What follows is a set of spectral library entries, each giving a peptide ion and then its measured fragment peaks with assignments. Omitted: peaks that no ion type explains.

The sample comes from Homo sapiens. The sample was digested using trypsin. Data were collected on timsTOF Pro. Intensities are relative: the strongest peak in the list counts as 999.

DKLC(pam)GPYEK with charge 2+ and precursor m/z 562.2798
> 244.133=99 b2
> 258.142=32 y2-H2O
> 276.154=53 y2
> 329.130=32 int(C(pam)GP)
> 329.218=35 a3
> 339.206=337 b3-H2O
> 357.217=204 b3
> 390.168=113 int(PYE)
> 503.264=105 a4
> 504.765=222 y8(2+)
> 531.260=188 b4
> 536.272=125 y4
> 553.273=43 precursor-H2O(2+)
> 571.250=30 b5-NH3
> 588.287=76 b5
> 593.295=603 y5
> 685.337=31 b6
> 767.340=904 y6
> 820.399=115 a7
> 848.398=95 b7
> 862.418=95 y7-H2O
> 880.425=999 y7
> 959.431=37 b8-H2O
> 977.437=52 b8
> 1123.549=745 precursor
Probability: 99%

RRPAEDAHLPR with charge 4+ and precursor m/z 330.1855
> 254.162=51 y2-H2O
> 272.173=307 y2
> 296.186=191 b2-NH3
> 298.142=46 int(PAE)
> 305.680=80 b5(2+)
> 363.190=999 b6(2+)
> 454.241=60 int(RPAE)
> 464.266=160 b4-NH3
> 467.244=50 b8(2+)
> 481.296=81 b4
> 593.307=55 b5-NH3
> 708.345=384 b6-NH3
> 708.370=170 y6
> 725.375=317 b6
> 779.392=82 b7-NH3
Probability: 95%